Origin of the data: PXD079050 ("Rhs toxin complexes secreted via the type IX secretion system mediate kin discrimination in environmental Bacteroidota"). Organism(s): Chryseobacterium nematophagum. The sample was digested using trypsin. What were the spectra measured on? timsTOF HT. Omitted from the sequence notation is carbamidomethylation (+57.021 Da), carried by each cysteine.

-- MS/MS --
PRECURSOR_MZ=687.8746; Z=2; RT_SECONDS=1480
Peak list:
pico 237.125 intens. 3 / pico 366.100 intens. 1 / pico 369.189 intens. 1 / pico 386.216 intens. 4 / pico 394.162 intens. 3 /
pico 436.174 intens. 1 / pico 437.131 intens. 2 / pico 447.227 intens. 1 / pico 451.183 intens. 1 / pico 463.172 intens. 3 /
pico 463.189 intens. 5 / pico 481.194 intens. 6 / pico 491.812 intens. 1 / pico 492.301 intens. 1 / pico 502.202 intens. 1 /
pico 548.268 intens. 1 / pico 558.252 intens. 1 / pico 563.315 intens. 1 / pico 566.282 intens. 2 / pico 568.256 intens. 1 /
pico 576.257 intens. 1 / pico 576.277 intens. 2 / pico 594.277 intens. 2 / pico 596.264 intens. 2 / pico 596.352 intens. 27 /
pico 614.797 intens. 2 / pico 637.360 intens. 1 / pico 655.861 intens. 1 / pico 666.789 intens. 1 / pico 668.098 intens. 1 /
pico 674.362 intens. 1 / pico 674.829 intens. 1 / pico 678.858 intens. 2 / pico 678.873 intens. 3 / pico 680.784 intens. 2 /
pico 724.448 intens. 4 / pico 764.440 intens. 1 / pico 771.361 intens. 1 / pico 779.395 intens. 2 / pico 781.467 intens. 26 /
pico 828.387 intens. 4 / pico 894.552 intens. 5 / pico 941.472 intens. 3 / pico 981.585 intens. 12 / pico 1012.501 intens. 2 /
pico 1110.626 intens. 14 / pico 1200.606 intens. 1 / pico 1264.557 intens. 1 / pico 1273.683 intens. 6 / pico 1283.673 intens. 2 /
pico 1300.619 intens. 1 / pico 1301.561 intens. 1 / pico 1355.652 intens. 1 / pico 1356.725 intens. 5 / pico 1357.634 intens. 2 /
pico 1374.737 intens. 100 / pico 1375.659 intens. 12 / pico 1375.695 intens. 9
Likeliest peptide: TYESIGKPLPNR [0.99]
Mods: none
Calculated mass: 1373.7303 Da
Cleavages seen: 8 of 11
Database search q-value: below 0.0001
Order not shown by the fragments: P8-L9, P10-R12
Labelled peaks:
1374.737,precursor
596.352,y5
781.467,y7
1110.626,y10
981.585,y9
481.194,b4
1273.683,y11
894.552,y8
386.216,y3
724.448,y6
678.873,precursor-H2O++
394.162,b3
237.125,a2
594.277,b5
779.395,b7
566.282,a5
764.440,y7-NH3
369.189,y3-NH3